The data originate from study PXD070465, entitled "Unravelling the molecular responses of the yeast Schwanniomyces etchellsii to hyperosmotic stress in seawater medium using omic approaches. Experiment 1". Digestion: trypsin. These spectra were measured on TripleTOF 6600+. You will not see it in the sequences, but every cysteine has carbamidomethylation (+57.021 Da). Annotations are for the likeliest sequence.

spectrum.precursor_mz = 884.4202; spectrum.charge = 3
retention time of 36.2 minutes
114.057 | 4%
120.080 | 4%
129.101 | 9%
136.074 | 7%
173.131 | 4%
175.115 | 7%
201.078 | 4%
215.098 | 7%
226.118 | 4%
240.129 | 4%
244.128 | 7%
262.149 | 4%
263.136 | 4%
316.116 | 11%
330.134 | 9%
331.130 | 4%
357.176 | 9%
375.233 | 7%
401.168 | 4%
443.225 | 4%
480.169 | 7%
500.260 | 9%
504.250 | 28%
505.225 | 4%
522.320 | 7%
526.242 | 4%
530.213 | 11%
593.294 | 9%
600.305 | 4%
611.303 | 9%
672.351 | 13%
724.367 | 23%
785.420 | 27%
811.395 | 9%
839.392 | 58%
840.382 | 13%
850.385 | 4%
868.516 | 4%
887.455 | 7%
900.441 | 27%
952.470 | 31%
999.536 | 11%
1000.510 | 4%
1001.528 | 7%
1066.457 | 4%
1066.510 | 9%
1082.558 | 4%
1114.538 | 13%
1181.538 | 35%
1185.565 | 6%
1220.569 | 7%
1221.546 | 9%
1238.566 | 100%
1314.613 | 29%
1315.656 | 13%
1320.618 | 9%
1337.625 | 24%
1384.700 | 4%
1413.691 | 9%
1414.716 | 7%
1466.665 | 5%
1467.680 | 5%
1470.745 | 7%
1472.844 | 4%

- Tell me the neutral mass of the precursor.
  The value is 2650.239 Da, the product of (m/z − 1.00728) and 3.

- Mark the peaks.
  y2 +SR: 262.149
y3 +L: 375.233
y6 +SDF: 724.367
y7 +D: 839.392
y8 +I: 952.470
y9 +N: 1066.510
y10 +D: 1181.538
y11 +G: 1238.566
y12 +V: 1337.625
y13 +E: 1466.665
b1 +(+42.01)-A: 114.057
b3 +DK: 357.176
b4 +F: 504.250
b7 +PAL: 785.420
b8 +D: 900.441
b9^2+ +V: 500.260
b10 +D: 1114.538
b11 +A: 1185.565
b11^2+: 593.294
b12 +E: 1314.613
b13 +V: 1413.691
b16^2+ +GDN: 850.385
y11-H2O: 1220.569
y11-NH3: 1221.546
y12-NH3: 1320.618
int DK: 244.128
int DVDA: 401.168
int PALDVD: 611.303
imm. F: 120.080
y13 M+1: 1467.680

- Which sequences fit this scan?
  #1 (+42.01)-ADKFPALDVDAEVGDNIDSDFLSR - 99%

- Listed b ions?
  b1, b3, b4, b7, b8, b9, b10, b11, b12, b13 and b16.

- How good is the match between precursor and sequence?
  -0.4 ppm, based on a calculated m/z of 884.4206.

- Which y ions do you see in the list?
  y2, y3, y6, y7, y8, y9, y10, y11, y12 and y13.